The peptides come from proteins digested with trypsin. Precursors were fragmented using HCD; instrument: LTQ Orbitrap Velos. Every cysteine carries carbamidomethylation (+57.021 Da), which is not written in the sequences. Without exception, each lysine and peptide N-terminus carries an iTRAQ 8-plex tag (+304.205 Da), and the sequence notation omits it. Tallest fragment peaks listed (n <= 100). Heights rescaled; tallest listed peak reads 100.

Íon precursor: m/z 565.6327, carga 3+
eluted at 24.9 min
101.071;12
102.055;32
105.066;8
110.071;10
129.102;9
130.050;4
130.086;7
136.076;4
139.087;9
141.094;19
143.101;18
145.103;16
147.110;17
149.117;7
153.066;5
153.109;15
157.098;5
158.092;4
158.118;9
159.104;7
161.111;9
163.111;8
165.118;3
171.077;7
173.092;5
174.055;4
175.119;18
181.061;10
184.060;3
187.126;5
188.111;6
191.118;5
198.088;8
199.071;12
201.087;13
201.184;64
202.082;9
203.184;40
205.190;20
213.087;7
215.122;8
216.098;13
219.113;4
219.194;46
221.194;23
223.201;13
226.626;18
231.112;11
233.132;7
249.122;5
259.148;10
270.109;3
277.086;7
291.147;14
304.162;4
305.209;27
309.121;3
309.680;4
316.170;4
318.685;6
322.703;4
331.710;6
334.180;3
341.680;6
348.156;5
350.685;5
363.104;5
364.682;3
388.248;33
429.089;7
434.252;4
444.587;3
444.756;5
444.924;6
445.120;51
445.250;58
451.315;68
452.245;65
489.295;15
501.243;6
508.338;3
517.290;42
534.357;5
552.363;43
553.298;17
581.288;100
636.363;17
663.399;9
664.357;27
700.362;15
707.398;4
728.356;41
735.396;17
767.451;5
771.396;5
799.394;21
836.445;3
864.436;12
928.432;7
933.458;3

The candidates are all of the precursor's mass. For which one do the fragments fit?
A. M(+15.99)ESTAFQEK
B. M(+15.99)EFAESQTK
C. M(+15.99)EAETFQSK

B: M(+15.99)EFAESQTK. The b and y ion matches total 3 for A, 8 for B and 3 for C.

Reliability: secure, 99%
Fragment ions: 451.315 = y(1), 552.363 = y(2), 767.451 = y(4), 452.245 = b(1), 581.288 = b(2), 728.356 = b(3), 799.394 = b(4), 928.432 = b(5), 534.357 = y(2)-H2O, 663.399 = y(3)-NH3, 331.710 = y(3)-H2O++, 517.290 = b(2)-CH4SO, 664.357 = b(3)-CH4SO, 735.396 = b(4)-CH4SO, 864.436 = b(5)-CH4SO, 553.298 = a(2), 700.362 = a(3), 771.396 = a(4), 348.156 = int(EFA), 101.071 = Q immonium, 102.055 = E immonium, 305.209 = cleaved tag